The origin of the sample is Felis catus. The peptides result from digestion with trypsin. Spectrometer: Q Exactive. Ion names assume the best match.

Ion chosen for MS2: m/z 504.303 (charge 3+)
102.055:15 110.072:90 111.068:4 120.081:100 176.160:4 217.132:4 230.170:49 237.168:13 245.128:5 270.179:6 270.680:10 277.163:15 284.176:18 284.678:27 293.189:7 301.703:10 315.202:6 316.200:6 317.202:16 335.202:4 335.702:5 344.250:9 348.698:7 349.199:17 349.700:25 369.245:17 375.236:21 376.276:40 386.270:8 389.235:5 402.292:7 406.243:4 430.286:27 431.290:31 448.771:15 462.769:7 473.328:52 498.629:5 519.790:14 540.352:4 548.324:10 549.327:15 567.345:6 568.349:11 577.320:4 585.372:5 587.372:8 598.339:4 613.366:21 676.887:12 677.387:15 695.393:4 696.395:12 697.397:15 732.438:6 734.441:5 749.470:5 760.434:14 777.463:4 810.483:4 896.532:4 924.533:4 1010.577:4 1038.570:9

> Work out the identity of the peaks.
376.276  y1 +K(tmt)
473.328  y2 +P
237.168  y2++
587.372  y3 +N
734.441  y4 +F
386.270  b1 +(tmt)-R
777.463  b4 +PFF
389.235  b4++
924.533  b5 +F
462.769  b5++
1038.570  b6 +N
519.790  b6++
613.366  b3-NH3
760.434  b4-NH3
749.470  a4
896.532  a5
1010.577  a6
498.629  p-NH3+++
120.081  immonium F
230.170  intact tag

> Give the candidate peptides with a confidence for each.
(tmt)-RPFFFNPK(tmt)
Certainty: very strong
Competing matches: none

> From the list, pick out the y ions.
y1, y2, y3 and y4.

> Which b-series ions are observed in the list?
b1, b4, b5 and b6.

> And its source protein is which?
Clusterin (CLU, A0ABI7ZKA1), residues 225 to 232.

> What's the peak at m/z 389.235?
The ion observed at m/z 389.235 is b4++. It represents the first 4 residues (RPFF), charge 2+.